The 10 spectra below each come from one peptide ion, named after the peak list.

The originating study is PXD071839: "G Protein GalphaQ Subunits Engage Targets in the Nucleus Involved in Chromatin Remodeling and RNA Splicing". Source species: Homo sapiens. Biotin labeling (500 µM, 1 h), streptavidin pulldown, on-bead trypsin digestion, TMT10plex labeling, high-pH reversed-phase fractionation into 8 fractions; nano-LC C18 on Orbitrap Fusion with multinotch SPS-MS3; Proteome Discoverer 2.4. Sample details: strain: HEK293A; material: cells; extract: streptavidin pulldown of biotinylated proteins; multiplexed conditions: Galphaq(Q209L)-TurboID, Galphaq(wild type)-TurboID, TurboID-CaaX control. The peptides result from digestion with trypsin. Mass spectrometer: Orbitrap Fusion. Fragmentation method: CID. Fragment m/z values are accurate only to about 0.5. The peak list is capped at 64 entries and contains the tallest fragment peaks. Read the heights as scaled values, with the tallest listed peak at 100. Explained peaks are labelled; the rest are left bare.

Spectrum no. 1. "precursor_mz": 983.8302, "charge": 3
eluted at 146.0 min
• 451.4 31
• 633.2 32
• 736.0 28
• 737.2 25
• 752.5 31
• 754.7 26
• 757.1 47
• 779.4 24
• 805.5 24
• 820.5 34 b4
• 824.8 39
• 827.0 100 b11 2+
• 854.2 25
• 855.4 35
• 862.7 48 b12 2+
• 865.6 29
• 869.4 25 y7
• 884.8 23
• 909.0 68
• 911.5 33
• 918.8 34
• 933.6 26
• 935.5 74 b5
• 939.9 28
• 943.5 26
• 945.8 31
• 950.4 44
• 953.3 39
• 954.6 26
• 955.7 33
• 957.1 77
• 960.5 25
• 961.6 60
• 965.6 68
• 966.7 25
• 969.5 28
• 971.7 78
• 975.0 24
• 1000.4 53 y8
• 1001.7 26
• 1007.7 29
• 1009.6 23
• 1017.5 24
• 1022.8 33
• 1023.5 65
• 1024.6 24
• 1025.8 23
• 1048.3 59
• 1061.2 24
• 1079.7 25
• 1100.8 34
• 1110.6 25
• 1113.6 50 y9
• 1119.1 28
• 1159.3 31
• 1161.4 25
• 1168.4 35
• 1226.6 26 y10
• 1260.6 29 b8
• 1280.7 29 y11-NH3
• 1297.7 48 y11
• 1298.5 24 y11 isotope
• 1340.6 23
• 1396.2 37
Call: [TMTpro]-EC[Carbamidomethyl]LIDPDLTQYAIIMLDEAHER (90%)
Molecular formula: C122[13C]7H206N30[15N]2O42S2
Intensity explained: 23%
Precursor neutral mass: 2948.469 Da
Order not shown by the fragments: E1-I4, P6-L8, T9-Y11, L16-R22

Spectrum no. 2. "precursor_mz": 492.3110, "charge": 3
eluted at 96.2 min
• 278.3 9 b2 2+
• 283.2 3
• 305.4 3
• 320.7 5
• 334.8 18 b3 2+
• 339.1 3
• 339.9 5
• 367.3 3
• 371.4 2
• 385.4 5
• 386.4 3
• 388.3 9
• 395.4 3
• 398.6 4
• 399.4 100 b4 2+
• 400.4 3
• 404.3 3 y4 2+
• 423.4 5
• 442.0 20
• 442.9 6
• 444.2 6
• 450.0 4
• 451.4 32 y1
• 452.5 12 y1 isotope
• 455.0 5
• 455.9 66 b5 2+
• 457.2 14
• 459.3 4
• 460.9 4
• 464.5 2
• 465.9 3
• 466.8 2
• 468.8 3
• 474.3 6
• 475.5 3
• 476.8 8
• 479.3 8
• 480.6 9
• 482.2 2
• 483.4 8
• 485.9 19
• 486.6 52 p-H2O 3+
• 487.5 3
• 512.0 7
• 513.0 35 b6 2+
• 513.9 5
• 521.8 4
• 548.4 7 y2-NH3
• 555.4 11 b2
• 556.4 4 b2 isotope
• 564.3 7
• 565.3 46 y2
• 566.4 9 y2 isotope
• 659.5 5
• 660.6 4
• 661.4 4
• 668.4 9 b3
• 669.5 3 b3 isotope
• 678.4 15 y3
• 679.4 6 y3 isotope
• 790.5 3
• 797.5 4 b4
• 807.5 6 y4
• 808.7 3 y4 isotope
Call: [TMTpro]-HLLELNK[TMTpro] (99%)
Molecular formula: C55[13C]14H117N13[15N]4O17
Intensity explained: 66%
Precursor neutral mass: 1473.911 Da
Order not shown by the fragments: H1-L2

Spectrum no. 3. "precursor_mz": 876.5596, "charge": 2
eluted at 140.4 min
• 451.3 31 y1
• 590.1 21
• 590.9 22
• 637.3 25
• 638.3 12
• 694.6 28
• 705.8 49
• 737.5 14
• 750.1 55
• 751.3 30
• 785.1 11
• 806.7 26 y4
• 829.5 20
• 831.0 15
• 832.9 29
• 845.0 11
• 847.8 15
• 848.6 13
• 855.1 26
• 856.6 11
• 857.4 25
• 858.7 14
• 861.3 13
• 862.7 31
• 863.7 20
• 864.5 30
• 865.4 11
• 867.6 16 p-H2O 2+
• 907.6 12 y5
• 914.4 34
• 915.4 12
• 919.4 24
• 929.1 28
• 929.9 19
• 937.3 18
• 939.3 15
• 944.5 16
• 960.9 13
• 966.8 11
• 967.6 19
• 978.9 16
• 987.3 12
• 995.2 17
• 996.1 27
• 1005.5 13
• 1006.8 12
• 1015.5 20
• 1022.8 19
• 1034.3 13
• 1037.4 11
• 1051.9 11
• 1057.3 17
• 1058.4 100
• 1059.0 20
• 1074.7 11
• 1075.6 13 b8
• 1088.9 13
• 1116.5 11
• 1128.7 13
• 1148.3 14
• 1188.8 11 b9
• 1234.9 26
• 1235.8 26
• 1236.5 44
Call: [TMTpro]-LAVASVTEILK[TMTpro] (85%) or [TMTpro]-LVTELTNLIK[TMTpro] (5%)
More than one sequence is compatible with the scan.
Molecular formula: C68[13C]14H144N14[15N]4O22
Intensity explained: 8%
Precursor neutral mass: 1751.105 Da
Order not shown by the fragments: L1-V6

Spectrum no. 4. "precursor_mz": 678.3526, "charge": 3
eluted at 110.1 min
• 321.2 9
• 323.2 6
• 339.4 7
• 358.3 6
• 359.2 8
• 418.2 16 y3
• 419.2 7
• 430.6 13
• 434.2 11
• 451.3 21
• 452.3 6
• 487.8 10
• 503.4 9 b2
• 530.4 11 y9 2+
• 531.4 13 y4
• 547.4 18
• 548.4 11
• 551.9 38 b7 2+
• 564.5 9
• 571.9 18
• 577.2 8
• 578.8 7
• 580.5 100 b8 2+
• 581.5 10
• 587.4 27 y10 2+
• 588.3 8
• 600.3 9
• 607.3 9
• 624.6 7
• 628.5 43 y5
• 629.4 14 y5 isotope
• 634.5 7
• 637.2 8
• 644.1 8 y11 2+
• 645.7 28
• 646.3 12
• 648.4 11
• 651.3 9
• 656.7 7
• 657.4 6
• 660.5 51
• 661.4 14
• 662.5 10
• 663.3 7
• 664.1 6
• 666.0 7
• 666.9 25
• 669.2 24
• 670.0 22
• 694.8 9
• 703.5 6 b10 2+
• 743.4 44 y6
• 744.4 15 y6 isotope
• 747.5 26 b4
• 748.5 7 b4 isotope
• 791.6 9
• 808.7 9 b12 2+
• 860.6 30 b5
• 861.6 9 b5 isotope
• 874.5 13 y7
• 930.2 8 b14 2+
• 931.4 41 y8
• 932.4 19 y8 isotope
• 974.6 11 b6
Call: [TMTpro]-VVDEINQGMDPINER (99%)
Molecular formula: C79[13C]7H142N22[15N]2O30S
Intensity explained: 51%
Precursor neutral mass: 2032.036 Da
Order not shown by the fragments: V1-V2, D3-E4, N13-E14

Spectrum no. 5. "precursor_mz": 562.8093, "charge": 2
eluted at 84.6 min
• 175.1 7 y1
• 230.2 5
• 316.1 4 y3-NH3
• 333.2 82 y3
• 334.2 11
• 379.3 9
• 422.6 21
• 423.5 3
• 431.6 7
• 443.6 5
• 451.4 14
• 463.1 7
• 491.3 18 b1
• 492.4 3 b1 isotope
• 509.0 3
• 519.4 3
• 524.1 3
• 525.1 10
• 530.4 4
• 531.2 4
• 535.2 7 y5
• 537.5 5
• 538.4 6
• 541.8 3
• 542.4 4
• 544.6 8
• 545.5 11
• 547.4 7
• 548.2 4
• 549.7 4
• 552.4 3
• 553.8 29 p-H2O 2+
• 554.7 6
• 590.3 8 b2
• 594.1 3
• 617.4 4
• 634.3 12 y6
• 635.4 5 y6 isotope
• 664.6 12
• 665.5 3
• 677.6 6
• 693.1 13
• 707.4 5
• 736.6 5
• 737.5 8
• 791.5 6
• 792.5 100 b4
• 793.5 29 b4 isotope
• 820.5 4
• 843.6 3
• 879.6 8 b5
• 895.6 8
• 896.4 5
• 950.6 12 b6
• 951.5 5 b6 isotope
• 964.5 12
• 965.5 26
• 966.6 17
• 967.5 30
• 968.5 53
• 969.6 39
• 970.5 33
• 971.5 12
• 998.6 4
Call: [TMTpro]-WVSDSAR (98%)
Molecular formula: C43[13C]7H78N12[15N]2O15
Intensity explained: 41%
Precursor neutral mass: 1123.604 Da
Order not shown by the fragments: S3-D4

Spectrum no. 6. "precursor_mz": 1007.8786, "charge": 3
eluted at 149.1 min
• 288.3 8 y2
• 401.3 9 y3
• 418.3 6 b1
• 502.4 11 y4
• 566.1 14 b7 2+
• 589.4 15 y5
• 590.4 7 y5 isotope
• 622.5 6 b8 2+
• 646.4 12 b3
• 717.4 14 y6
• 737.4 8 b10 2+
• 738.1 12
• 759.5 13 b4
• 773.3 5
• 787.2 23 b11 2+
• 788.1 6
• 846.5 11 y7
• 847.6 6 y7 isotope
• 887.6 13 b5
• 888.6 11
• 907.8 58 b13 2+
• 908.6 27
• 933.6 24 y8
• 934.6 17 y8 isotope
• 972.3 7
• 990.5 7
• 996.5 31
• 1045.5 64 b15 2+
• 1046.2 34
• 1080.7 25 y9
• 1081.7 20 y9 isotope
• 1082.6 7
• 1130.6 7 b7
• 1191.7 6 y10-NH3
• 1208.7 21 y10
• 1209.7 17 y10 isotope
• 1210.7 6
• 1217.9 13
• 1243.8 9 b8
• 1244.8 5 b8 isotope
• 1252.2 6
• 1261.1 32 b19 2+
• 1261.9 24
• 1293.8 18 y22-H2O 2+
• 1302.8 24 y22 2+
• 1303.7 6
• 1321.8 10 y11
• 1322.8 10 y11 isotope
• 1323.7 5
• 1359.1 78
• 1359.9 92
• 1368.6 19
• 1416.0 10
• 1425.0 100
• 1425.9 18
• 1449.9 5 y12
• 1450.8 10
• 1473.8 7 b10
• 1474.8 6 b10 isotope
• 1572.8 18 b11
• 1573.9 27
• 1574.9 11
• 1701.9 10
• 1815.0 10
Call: [TMTpro]-IEVLQNELDDVQLQFSEQSTLIR (99%)
Molecular formula: C126[13C]7H218N32[15N]2O45
Intensity explained: 49%
Precursor neutral mass: 3020.614 Da
Order not shown by the fragments: E2-V3, N6-E7, I22-R23

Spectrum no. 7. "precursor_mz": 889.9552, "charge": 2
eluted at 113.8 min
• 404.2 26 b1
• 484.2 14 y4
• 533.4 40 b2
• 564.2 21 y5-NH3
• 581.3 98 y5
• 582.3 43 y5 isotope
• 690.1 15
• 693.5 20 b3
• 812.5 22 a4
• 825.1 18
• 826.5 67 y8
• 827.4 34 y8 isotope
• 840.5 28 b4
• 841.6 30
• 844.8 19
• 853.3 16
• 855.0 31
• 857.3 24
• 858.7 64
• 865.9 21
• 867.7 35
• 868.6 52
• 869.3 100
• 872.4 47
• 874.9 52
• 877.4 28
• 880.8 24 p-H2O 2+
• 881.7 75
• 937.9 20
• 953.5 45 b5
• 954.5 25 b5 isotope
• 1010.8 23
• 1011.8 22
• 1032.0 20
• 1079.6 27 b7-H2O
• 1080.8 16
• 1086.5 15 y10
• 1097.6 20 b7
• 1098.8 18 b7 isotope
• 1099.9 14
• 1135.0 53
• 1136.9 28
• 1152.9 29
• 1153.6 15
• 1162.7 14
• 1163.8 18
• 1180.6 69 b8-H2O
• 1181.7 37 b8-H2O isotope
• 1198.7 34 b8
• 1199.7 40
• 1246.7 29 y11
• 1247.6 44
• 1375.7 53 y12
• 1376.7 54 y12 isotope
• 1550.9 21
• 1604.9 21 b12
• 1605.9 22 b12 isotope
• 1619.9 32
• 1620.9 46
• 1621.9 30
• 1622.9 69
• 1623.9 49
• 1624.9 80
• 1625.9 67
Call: [TMTpro]-VEC[Carbamidomethyl]FIGSTPPPDR (99%)
Molecular formula: C72[13C]7H124N18[15N]2O24S
Intensity explained: 40%
Precursor neutral mass: 1777.896 Da
Order not shown by the fragments: G6-S7, P10-D12

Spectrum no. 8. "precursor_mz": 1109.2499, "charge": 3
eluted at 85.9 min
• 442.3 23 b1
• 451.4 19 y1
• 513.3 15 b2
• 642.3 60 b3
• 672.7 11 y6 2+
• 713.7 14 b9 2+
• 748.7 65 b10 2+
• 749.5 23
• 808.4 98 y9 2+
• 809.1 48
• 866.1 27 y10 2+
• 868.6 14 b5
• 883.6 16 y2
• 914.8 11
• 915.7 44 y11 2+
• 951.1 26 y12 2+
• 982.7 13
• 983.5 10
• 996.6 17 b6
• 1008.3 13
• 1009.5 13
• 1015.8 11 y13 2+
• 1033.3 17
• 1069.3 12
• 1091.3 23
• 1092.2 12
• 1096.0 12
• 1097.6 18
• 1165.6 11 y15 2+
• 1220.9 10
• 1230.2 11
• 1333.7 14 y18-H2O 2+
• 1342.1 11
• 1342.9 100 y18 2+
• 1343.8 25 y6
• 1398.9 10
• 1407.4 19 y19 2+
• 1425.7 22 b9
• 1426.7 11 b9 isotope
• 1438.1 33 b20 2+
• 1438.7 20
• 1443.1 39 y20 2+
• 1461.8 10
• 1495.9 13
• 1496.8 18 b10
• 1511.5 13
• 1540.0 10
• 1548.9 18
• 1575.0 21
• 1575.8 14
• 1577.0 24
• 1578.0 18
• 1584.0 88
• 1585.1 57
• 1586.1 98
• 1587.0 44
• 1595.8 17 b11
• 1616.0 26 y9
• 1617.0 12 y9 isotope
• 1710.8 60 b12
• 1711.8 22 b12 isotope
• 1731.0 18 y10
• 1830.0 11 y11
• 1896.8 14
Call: [TMTpro]-HAEPEQNWEAVDGSQTETEK[TMTpro]K[TMTpro] (99%)
Molecular formula: C125[13C]21H228N32[15N]6O49
Intensity explained: 56%
Precursor neutral mass: 3324.728 Da
Order not shown by the fragments: P4-E5, N7-W8, G13-Q15, T16-E19

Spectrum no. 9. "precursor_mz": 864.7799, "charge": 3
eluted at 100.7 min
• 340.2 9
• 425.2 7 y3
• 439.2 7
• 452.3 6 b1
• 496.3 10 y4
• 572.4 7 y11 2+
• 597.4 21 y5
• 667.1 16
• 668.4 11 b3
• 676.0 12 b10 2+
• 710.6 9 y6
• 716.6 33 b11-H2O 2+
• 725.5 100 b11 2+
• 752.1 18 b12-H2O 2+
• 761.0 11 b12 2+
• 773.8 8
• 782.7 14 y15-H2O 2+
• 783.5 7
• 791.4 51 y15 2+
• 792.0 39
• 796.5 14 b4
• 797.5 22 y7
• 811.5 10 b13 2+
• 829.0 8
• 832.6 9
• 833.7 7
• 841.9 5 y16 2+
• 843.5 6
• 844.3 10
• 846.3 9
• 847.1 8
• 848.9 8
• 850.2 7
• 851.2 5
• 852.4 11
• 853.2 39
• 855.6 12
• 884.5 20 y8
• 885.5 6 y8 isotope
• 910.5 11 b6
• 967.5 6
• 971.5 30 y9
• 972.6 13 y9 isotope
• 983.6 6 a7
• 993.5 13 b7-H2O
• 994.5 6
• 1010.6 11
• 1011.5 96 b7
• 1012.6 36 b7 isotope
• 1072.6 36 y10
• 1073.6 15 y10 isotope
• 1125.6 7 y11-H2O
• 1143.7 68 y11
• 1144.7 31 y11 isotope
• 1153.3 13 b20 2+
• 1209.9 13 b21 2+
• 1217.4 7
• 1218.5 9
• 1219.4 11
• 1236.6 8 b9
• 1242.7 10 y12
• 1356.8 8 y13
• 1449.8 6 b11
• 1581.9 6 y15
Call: [TMTpro]-FSEQGGTPQNVATSSSLTAHLR (99%)
Molecular formula: C104[13C]7H179N31[15N]2O38
Intensity explained: 75%
Precursor neutral mass: 2591.318 Da
Order not shown by the fragments: S2-E3, P8-Q9

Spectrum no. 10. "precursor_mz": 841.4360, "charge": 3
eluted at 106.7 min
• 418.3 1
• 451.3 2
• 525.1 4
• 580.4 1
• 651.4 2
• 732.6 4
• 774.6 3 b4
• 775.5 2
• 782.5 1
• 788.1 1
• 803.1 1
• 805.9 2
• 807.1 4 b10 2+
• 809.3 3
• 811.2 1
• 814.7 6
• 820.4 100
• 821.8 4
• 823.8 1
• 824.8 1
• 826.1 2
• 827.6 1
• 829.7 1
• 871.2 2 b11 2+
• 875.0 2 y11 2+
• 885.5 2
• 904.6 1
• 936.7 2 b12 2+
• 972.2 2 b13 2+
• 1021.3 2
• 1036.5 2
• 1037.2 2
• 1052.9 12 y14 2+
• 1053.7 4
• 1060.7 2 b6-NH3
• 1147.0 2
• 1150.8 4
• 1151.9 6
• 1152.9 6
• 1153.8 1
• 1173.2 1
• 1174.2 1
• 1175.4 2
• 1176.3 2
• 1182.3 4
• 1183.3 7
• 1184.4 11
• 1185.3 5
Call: [TMTpro]-ILNEM[Oxidation]RDQYEQMAEK[TMTpro] (95%)
Molecular formula: C95[13C]14H178N24[15N]4O35S2
Intensity explained: 12%
Precursor neutral mass: 2521.286 Da
Order not shown by the fragments: L2-E4, M5-E10, E14-K15